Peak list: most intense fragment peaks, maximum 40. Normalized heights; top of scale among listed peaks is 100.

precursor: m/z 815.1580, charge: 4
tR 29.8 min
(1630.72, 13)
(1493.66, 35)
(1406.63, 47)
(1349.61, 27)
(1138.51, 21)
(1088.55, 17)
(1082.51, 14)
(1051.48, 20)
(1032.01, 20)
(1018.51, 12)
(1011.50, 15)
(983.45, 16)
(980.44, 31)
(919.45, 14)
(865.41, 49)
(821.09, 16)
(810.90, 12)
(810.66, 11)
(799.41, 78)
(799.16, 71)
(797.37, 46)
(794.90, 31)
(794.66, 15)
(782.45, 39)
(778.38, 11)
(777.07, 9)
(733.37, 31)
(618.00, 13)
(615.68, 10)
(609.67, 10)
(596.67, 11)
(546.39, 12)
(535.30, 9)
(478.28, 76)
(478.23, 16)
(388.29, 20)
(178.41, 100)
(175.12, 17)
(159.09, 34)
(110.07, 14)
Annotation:
- 175.12: y1 +R
- 478.28: y4 +GFV
- 778.38: y7 +AND
- 865.41: y8 +S
- 980.44: y9 +D
- 1051.48: y10 +A
- 1138.51: y11 +S
- 1349.61: y13 +PN
- 1406.63: y14 +G
- 1493.66: y15 +S
- 1630.72: y16 +H
- 1032.01: y17++ +K(+304.21)
- 1088.55: y18++ +L
- 821.09: y20+++ +WV
- 535.30: b2 +(+304.21)-TE
- 797.37: b4 +M(+15.99)D
- 983.45: b5 +W
- 1082.51: b6 +V
- 618.00: b10+++
- 733.37: b4-CH4SO
- 919.45: b5-CH4SO
- 1018.51: b6-CH4SO
- 799.16: p-CH4SO++++
- 810.66: p-H2O++++
- 810.90: p-NH3++++
- 546.39: internal LK(+304.21)
- 110.07: imm H
- 159.09: imm W
- 799.41: p-CH4SO++++ iso1
Sequence: (+304.21)-TEM(+15.99)DWVLK(+304.21)HSGPNSADSANDGFVR (0.99)
Modifications: a TMTpro tag on the N-terminus, oxidation on M3 and a TMTpro tag on K8
Formula: C128[13C]14H219N35[15N]4O46S
Explained intensity: 74%
Backbone bonds with an ion: 16 of 23
Protein match: Heterogeneous nuclear ribonucleoprotein F (HNRNPF, P52597)
Location: 91-114
Protein's organism: Homo sapiens

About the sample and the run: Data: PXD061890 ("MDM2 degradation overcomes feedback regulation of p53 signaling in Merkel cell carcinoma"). This sample is of Homo sapiens origin. The protease here was trypsin. Spectra from Orbitrap Fusion Lumos, fragmentation method HCD.